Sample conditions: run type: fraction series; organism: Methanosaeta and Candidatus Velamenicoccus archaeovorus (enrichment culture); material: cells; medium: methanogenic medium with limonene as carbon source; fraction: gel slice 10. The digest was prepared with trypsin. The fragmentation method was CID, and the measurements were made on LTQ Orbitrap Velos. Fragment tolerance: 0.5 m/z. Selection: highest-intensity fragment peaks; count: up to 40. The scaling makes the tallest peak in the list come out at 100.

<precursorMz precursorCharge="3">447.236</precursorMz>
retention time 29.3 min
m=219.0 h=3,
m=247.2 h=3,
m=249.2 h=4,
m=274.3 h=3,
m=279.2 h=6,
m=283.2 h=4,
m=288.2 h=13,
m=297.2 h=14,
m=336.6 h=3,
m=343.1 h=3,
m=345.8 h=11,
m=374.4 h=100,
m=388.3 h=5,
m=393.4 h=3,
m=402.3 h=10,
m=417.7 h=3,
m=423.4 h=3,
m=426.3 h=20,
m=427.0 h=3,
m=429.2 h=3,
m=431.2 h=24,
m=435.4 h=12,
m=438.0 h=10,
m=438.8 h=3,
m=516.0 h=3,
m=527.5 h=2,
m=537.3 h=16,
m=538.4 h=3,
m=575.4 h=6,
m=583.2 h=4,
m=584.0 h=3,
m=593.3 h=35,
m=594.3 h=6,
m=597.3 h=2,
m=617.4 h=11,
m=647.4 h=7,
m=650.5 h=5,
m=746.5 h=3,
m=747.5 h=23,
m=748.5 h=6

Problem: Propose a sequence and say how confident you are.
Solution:
1. M[Oxidation]KETSPLNLYK (confident, 99%)

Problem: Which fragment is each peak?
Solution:
374.4: y6²⁺
593.3: b5
747.5: y6
537.3: y4
297.2: b5²⁺
288.2: b5-H2O²⁺
345.8: b6²⁺
402.3: b7²⁺
748.5: y6 13C
594.3: b5 13C
575.4: b5-H2O
388.3: b3-NH3
650.5: y5
538.4: y4 13C
423.4: y3
516.0: b9²⁺

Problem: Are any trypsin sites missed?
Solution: Count: 1. Location: after K2.

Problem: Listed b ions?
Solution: b5, b6, b7 and b9.

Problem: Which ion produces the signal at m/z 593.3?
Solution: m/z 593.3: b5, the first 5 residues (MKETS), charge 1+.

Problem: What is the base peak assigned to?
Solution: The signal at m/z 374.4 corresponds to y6²⁺, namely the last 6 residues (PLNLYK), charge 2+.